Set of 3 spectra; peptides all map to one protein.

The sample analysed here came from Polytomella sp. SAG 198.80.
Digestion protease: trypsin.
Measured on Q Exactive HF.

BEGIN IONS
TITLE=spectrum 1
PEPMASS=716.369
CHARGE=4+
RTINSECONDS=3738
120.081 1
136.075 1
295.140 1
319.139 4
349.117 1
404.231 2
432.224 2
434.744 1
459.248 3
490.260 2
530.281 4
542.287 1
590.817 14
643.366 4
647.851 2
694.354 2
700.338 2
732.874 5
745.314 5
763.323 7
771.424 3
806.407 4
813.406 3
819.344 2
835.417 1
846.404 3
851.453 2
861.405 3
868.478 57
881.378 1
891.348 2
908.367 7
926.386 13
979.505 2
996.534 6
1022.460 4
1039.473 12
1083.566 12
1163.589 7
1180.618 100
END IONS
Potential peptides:
  SNM(+15.99)LETAYLVLFGNLPSQPQLAHFR (0.99)
Explained peaks: 459.248: y3; 530.281: y4; 643.366: y5; 771.424: y6; 868.478: y7; 434.744: y7^2+; 996.534: y8; 1083.566: y9; 542.287: y9^2+; 1180.618: y10; 590.817: y10^2+; 349.117: b3; 763.323: b7; 926.386: b8; 1039.473: b9; 851.453: y7-17; 979.505: y8-17; 490.260: y8-17^2+; 1163.589: y10-17; 745.314: b7-18; 908.367: b8-18; 1022.460: b9-17; 319.139: internal-FGN; 432.224: internal-LFGN; 120.081: imm F; 136.075: imm Y

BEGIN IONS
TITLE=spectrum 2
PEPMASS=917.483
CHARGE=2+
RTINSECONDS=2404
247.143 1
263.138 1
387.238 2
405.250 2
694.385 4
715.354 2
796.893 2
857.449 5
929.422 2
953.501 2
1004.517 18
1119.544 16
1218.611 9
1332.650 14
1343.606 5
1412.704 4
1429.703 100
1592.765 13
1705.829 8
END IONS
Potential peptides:
  KLYPNVDFYSGLVYR (0.99)
Explained peaks: 694.385: y6; 857.449: y7; 1004.517: y8; 1119.544: y9; 1218.611: y10; 1332.650: y11; 1429.703: y12; 715.354: y12^2+; 1592.765: y13; 796.893: y13^2+; 405.250: b3; 387.238: b3-18; 263.138: internal-VY

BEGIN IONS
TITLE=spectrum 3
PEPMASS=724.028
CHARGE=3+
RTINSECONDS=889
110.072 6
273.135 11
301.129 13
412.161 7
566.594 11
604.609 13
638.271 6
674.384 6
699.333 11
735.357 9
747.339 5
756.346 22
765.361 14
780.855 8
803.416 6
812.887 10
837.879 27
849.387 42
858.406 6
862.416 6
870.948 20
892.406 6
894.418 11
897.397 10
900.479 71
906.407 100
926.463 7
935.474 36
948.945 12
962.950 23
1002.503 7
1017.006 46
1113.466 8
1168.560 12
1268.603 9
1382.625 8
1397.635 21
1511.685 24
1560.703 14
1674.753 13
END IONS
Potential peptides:
  HYEAVVFRHEAEGGDNLVK (0.99)
Explained peaks: 1168.560: y11; 870.948: y16^2+; 935.474: y17^2+; 1017.006: y18^2+; 301.129: b2; 1002.503: b8; 1268.603: b10; 849.387: b15^2+; 906.407: b16^2+; 962.950: b17^2+; 926.463: y17-18^2+; 412.161: b3-18; 897.397: b16-18^2+; 273.135: a2; 110.072: imm H

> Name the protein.
Citrate synthase (PPAR00522_LOCUS16963, A0A7S0VEM7, Polytomella parva).

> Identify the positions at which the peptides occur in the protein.
SNMLETAYLVLFGNLPSQPQLAHFR (112-136), KLYPNVDFYSGLVYR (392-406), HYEAVVFRHEAEGGDNLVK (456-474).

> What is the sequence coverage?
Out of 491 residues, 59; that is 12%.